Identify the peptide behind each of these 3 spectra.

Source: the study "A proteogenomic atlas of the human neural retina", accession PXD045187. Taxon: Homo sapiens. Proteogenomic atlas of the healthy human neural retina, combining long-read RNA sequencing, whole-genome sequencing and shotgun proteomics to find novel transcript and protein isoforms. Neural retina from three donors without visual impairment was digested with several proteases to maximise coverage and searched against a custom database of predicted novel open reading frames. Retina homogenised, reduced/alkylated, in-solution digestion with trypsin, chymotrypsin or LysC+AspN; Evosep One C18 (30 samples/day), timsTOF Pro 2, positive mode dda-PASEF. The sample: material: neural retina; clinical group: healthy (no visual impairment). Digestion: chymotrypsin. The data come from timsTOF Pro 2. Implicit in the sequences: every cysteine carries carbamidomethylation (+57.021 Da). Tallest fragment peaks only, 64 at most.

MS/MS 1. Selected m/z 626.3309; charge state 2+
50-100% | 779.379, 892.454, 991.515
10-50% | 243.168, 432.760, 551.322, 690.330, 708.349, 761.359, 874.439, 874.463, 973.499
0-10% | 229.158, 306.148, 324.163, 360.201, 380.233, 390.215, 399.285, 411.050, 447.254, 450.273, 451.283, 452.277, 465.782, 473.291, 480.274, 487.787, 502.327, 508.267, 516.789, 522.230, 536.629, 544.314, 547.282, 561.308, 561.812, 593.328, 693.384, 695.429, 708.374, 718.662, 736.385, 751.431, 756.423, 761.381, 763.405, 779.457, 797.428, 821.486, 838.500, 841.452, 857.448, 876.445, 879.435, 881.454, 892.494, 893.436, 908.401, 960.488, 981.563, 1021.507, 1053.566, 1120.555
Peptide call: EALAAHDALVEL 99%
Calculated monoisotopic mass: 1250.6507 Da | Bonds covered: 7 of 11 | Precursor neutral mass: 1250.647 Da
Fragment ions: 360.201 y3; 473.291 y4; 544.314 y5; 561.812 y11^2; 593.328 b6; 690.330 b7-18; 708.349 b7; 761.359 b8-18; 779.379 b8; 874.439 b9-18; 892.454 b9; 973.499 b10-18; 991.515 b10; 1120.555 b11

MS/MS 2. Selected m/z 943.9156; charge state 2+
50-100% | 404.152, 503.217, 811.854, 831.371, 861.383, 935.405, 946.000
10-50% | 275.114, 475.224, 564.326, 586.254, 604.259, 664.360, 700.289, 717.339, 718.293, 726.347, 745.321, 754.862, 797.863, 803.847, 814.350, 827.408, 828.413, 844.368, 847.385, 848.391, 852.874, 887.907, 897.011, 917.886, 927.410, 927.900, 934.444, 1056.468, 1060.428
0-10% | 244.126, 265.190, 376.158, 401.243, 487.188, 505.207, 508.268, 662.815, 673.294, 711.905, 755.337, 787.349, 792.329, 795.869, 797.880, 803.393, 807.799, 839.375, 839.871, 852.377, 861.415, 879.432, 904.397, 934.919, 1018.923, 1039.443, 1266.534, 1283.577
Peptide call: NCEVTNLNDYRENVF 99%
Calculated monoisotopic mass: 1885.8265 Da | Bonds covered: 7 of 14 | Precursor neutral mass: 1885.817 Da
Fragment ions: 604.259 b5; 664.360 y5; 700.289 b6-18; 718.293 b6; 797.880 y13-18^2; 811.854 b13^2; 814.350 b7-17; 827.408 y6; 831.371 b7; 852.377 b14-18^2; 852.874 b14-17^2; 861.383 b14^2; 927.410 b8-18; 934.919 precursor-18^2; 935.405 precursor-17^2; 1039.443 y8-17; 1056.468 y8; 1060.428 b9; 1266.534 y10-17; 1283.577 y10

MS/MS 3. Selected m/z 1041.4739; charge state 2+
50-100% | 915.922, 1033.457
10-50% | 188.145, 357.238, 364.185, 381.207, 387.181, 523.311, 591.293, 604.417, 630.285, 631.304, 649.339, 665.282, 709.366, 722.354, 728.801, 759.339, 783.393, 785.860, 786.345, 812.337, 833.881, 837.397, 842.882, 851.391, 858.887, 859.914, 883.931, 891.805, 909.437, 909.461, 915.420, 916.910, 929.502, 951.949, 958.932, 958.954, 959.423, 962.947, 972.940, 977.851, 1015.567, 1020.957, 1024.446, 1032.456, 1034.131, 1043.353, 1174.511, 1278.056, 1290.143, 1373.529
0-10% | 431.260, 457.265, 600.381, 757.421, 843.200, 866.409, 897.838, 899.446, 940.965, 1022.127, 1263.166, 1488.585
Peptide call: QEEMLQREEAENTLQSF 90%
Calculated monoisotopic mass: 2080.9371 Da | Bonds covered: 6 of 16 | Precursor neutral mass: 2080.933 Da
Fragment ions: 709.366 y6; 759.339 b6; 785.860 b13-18^2; 786.345 b13-17^2; 842.882 b14-17^2; 851.391 b14^2; 909.437 y8; 915.420 b7; 958.932 b16^2; 959.423 b16^2+i; 1032.456 precursor-18^2